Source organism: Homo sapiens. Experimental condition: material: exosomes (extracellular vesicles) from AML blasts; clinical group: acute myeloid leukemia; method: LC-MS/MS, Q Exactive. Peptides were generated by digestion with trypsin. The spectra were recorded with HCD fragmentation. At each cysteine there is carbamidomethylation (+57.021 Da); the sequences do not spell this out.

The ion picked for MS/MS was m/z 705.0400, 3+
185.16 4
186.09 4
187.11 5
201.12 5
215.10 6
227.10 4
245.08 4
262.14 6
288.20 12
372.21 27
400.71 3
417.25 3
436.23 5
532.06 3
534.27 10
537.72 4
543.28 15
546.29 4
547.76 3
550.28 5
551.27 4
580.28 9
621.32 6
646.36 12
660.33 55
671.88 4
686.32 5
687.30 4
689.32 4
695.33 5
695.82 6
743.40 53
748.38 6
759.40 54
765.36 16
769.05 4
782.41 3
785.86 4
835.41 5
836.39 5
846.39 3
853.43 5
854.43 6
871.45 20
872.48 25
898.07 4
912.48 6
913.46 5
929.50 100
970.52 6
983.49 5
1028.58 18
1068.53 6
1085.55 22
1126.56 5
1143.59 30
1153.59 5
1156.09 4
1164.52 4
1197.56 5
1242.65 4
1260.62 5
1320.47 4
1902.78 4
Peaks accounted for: y2 +LR at 288.20 | y3 +E at 417.25 | y4 +E at 546.29 | y5 +N at 660.33 | y6 +V at 759.40 | y7 +L at 872.48 | y8 +G at 929.50 | y9 +V at 1028.58 | y10 +D at 1143.59 | y11 +V at 1242.65 | b7 2+ at 400.71 | b8 +A at 871.45 | b8 2+ at 436.23 | b9 +V at 970.52 | b10 +D at 1085.55 | b10 2+ at 543.28 | b12 2+ +VG at 621.32 | b17 2+ at 913.46 | y8-NH3 at 912.48 | y10-NH3 at 1126.56 | b7-H2O at 782.41 | b8-H2O at 853.43 | b8-NH3 at 854.43 | b10-NH3 at 1068.53 | b10-H2O 2+ at 534.27 | int(SV) at 187.11 | int(LS) at 201.12 | int(VD) at 215.10 | int(DE) at 245.08
Sequence: QKLSVDEAVDVGLVNEELR
ID confidence: very high
Modified residues: none
Precursor error: -3.8 ppm
Backbone bonds with an ion: 11 of 18
Source protein: Epiplakin (EPPK1, P58107)
Protein positions: 1947-1965
Protein's organism: Homo sapiens
Order taken from the database: Q1-E7, L18-R19